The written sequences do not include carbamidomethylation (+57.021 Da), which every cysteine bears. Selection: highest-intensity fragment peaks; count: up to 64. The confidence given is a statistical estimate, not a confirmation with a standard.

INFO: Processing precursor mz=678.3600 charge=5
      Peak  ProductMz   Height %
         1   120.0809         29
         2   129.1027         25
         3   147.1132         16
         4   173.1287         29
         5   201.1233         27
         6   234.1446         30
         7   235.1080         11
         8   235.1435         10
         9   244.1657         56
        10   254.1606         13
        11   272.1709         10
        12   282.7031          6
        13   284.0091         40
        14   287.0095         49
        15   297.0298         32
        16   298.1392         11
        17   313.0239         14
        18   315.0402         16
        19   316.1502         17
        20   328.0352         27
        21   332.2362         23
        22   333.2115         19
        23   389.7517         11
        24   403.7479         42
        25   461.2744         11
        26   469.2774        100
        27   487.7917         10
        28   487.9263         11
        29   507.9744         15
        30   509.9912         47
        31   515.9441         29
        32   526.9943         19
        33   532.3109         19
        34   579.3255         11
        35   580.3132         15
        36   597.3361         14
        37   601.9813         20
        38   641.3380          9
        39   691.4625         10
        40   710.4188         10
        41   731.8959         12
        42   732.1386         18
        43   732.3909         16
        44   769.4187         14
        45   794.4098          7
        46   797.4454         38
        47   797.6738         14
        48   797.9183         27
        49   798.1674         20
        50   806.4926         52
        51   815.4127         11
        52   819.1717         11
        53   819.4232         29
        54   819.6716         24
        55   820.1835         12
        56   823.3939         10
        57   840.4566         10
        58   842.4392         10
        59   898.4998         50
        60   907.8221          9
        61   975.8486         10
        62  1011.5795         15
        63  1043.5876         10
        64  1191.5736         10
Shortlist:
1. [Carbamyl]-WQSLIEESARRPKPLVDPACITSIQPGAPK (90%)
Mass error: -3.9 ppm
From protein: Serine/threonine-protein kinase PAK 4 (PAK4, O96013)
Taxon: Homo sapiens
Measured neutral mass: 3386.764 Da
Residues the ladder does not order: W1-C20, P26-A28
Identified fragments: y_1-H2O at 129.1027, y_1 at 147.1132, y_5²⁺ at 235.1435, y_2 at 244.1657, y_5 at 469.2774, y_6-NH3 at 580.3132, y_6 at 597.3361, y_7 at 710.4188, y_8 at 797.4454, y_9 at 898.4998, y_10 at 1011.5795

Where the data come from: Biological source: Homo sapiens. MS2 fragmentation method: HCD.